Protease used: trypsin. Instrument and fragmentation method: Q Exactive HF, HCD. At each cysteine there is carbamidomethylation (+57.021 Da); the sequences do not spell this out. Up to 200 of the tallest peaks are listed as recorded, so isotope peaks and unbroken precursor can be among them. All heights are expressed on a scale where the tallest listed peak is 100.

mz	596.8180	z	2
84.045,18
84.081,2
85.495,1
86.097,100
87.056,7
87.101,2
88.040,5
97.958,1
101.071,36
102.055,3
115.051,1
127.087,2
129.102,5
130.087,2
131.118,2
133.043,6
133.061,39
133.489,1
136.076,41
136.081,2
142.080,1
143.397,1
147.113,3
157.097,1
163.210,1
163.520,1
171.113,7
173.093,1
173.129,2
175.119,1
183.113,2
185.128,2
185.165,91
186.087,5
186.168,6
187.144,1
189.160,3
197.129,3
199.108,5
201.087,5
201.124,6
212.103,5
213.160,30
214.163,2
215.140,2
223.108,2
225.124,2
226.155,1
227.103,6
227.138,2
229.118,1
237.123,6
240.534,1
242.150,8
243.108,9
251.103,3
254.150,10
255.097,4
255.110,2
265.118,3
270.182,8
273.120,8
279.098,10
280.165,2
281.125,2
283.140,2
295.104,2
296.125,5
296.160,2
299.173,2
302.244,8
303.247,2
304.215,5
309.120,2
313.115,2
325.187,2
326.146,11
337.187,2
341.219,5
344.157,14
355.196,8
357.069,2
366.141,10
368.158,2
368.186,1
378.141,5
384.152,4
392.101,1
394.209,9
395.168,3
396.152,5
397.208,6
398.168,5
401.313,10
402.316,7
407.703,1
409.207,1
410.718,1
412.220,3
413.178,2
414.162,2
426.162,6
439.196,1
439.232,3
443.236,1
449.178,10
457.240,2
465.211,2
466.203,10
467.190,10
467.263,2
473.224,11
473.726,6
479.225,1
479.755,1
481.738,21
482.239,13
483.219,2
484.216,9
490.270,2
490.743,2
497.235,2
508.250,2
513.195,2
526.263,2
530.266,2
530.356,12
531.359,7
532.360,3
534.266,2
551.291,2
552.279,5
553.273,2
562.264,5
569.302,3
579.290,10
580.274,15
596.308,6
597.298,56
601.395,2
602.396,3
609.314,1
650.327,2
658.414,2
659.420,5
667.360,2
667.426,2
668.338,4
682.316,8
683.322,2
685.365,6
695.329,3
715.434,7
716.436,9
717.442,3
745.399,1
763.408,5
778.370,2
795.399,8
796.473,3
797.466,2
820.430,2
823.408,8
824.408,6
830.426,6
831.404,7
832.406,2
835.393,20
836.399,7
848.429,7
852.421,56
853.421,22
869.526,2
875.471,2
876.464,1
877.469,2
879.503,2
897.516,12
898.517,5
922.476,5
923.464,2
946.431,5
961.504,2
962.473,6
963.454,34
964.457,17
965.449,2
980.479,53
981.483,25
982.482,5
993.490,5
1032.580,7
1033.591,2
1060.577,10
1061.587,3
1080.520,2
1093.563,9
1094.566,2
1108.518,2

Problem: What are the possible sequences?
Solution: {"VLQGLRETYN": "near certain, 99%"}

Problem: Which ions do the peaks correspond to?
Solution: imm(L/I) (86.097), a2 (185.165), y7 (852.421), y8 (980.479), imm(Y) (136.076), y1 (133.061), imm(Q) (101.071), y8-17 (963.454), b2 (213.160), y8+i (981.483), y7+i (853.421), y8-18(2+) (481.738), y7-17 (835.393), imm(E-18) (84.045), y8-17+i (964.457), y8-18(2+)+i (482.239), b8 (897.516), y2-17 (279.098), b9 (1060.577), y9 (1093.563), internal LQ (242.150), y6 (795.399), y5 (682.316), internal GL (171.113), y7-17+i (836.399), imm(N) (87.056), a9 (1032.580), a2+i (186.168), y8-18 (962.473), internal TY-28 (237.123), y2 (296.125), y8+2i (982.482), b3 (341.219), internal QG (186.087), b8+i (898.517), b9+i (1061.587), internal TY (265.118), b7 (796.473), imm(E) (102.055), imm(L/I)+i (87.101), internal LQG (299.173), y9+i (1094.566), a8 (869.526), b6 (667.426), y6-17 (778.370), a9+i (1033.591), b2+i (214.163), y8(2+) (490.743), b8-18 (879.503), y5+i (683.322), y1-18 (115.051)

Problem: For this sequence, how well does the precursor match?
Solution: Using the theoretical m/z of 596.8197, one obtains an error of -2.8 ppm.

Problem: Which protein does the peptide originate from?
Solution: Allophycocyanin subunit beta-18 (apcF, P74551), residues 109 to 118.